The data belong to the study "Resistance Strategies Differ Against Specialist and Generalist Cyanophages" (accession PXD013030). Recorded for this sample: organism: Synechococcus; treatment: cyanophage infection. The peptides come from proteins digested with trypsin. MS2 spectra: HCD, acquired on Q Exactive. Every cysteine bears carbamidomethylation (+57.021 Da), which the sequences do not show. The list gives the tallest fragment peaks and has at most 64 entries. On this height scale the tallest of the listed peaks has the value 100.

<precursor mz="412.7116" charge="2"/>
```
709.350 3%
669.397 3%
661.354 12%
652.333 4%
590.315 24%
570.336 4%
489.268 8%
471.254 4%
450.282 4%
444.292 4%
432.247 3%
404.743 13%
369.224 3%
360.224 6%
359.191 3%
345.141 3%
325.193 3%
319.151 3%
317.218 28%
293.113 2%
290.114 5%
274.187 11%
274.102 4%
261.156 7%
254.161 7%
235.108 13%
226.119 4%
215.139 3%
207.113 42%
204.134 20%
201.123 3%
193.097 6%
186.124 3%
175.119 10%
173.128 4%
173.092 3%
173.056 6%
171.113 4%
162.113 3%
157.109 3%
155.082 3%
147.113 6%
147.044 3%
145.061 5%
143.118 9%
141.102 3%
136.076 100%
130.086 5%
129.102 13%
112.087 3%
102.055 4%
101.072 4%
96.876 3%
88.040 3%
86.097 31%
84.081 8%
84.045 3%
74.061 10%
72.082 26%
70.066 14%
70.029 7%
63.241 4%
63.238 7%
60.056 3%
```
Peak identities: none
Shortlist: no peptide assigned